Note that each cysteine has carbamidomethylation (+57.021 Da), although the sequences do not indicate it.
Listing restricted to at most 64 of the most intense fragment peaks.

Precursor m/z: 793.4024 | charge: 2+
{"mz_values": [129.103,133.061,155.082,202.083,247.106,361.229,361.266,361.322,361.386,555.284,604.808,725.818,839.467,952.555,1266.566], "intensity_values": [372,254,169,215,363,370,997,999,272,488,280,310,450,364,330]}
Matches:
1. KLESNPGLLSNEGNN - fairly confident, 90%
Calculated monoisotopic mass: 1584.7744 Da | Explained intensity: 31% | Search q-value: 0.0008 | Species: Dictyostelium discoideum | Measured neutral mass: 1584.790 Da | Residues whose order the peaks leave open: K1-L8, S10-G13
Identified fragments: 555.28 [b5-NH3], 839.47 [b8], 952.56 [b9], 247.11 [y2], 133.06 [y1]

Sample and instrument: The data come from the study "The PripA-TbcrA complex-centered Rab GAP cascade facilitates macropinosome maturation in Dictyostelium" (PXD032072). The sample comes from Dictyostelium discoideum. The proteins were cleaved with trypsin. The instrument in this experiment was Q Exactive; ions were fragmented by HCD.